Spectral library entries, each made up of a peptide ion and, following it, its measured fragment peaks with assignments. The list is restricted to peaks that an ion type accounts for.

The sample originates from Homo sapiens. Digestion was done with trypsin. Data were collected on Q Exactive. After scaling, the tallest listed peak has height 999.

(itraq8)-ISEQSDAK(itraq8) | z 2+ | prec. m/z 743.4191
{418.294, 999} b1
{522.352, 612} y2
{390.300, 344} a1
{451.315, 340} y1
{964.485, 327} b6
{1068.544, 323} y7
{634.372, 221} b3
{762.431, 178} b4
{505.323, 155} b2
{487.313, 133} b2-18
{1035.518, 121} b7
{724.407, 57} y4
{606.372, 55} a3
Posterior probability: 0.99

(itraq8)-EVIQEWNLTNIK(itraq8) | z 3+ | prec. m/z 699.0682
{451.315, 999} y1
{159.092, 612} immonium W
{533.321, 494} b2
{434.252, 397} b1
{646.406, 301} b3
{305.209, 291} intact tag
{903.507, 289} b5
{774.461, 212} b4
{564.401, 187} y2
{102.055, 158} immonium E
{678.445, 136} y3
{779.500, 109} y4
{101.071, 106} immonium Q
Posterior probability: 0.99

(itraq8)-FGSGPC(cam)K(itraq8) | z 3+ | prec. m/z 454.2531
{451.316, 999} y1
{305.209, 496} intact tag
{611.347, 373} y2
{653.352, 212} b4
{509.298, 194} b2
{354.703, 189} y3^2
Posterior probability: 0.95

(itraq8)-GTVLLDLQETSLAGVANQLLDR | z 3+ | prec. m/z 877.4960
{903.541, 999} b6
{675.431, 712} b4
{985.542, 708} y9
{175.119, 580} y1
{562.347, 562} b3
{1056.579, 450} y10
{829.453, 402} y7
{788.514, 382} b5
{1016.626, 307} b7
{758.415, 226} y6
{201.123, 217} internal-TV
{258.109, 205} internal-QE
{242.150, 168} internal-LQ
{342.202, 158} internal-LLD
{928.521, 156} y8
{403.230, 149} y3
{229.117, 146} internal-LD
{1144.695, 134} b8
{463.278, 133} b2
{101.071, 117} immonium Q
Posterior probability: 0.99